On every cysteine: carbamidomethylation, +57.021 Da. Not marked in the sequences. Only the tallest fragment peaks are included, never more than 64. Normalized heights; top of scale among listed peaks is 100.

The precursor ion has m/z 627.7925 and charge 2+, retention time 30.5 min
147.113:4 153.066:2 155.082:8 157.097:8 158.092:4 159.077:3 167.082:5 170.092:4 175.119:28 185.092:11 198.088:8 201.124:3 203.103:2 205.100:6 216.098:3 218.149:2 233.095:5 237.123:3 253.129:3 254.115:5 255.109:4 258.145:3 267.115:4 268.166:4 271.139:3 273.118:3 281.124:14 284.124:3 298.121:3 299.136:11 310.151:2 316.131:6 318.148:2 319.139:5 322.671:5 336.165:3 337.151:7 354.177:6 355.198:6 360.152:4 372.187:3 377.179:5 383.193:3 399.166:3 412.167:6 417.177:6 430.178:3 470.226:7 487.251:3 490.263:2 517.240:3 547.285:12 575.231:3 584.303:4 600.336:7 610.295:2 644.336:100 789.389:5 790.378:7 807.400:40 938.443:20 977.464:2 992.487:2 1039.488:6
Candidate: GGTTMYPGLSDR
Match confidence: almost certain
Share of listed intensity explained: 69%; Backbone bonds with an ion: 8 of 11; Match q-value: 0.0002; Source protein: Actin (MMYC01_205364, A0A175W1E5); Termini: one end was not made by the enzyme; Order taken from the database: G1-T3, S10-D11
Peak labels:
m/z 155.08: int PG
m/z 158.09: y1-NH3
m/z 159.08: int GT
m/z 175.12: y1
m/z 185.09: int TT-H2O
m/z 198.09: b3-H2O
m/z 201.12: int LS
m/z 203.10: int TT
m/z 205.10: int TM-CO
m/z 216.10: b3
m/z 233.10: int TM
m/z 258.15: int GLS
m/z 268.17: int PGL
m/z 273.12: y2-NH3
m/z 299.14: b4-H2O
m/z 318.15: int YPG
m/z 322.67: y6++
m/z 355.20: int PGLS
m/z 360.15: y3-NH3
m/z 377.18: y3
m/z 430.18: b5-H2O
m/z 470.23: int PGLSD
m/z 490.26: y4
m/z 547.29: y5
m/z 644.34: y6
m/z 789.39: y7-H2O
m/z 790.38: y7-NH3
m/z 807.40: y7
m/z 938.44: y8
m/z 1039.49: y9

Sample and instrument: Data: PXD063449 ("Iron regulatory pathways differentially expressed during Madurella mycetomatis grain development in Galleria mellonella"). Derived from Madurella mycetomatis. The sample: strain: MM55; material: mycelia; treatment: iron limitation; time: 7 days; medium: iron-deplete yeast nitrogen base with glucose and glutamine, pH 6.5; extract: SDS lysate, FASP tryptic digest. Digestion was done with trypsin. The mass spectrometer used was Q Exactive, with HCD as the fragmentation method.